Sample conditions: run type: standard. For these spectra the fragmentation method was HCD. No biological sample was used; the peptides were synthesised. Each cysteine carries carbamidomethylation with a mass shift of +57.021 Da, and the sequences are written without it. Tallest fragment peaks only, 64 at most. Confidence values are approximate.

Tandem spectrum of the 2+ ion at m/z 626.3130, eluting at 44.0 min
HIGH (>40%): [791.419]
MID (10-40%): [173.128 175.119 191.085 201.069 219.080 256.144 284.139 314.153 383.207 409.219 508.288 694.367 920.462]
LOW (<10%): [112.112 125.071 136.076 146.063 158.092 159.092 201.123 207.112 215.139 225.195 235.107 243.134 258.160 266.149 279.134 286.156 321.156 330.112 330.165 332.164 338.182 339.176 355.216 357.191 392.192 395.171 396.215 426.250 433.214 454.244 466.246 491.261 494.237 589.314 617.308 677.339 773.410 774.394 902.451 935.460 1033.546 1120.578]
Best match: MSLEPWVAYR
Chance of being right: 99%
Not ruled out: none in contention
PTMs: none
Precursor error: -0.3 ppm
Share of listed intensity explained: 91%
Neutral mass: 1250.611 Da
Ion assignments:
immonium Y 136.076
y1-NH3 158.092
immonium W 159.092
int. SL-CO 173.128
y1 175.119
a2 191.085
b2-H2O 201.069
int. SL 201.123
int. AY-CO 207.112
int. LE-CO 215.139
b2 219.080
int. AY 235.107
int. LE 243.134
int. PW-CO 256.144
int. WV-CO 258.160
int. PW 284.139
int. WV 286.156
b3-H2O 314.153
y2-NH3 321.156
int. SLE 330.165
b3 332.164
y2 338.182
y5-NH3++ 339.176
int. WVA 357.191
int. PWV 383.207
y3-NH3 392.192
y6++ 396.215
y3 409.219
int. PWVA 454.244
y4-NH3 491.261
y4 508.288
p-H2O++ 617.308
y5-NH3 677.339
y5 694.367
y6-NH3 774.394
y6 791.419
y7-H2O 902.451
y7 920.462
y8 1033.546
y9 1120.578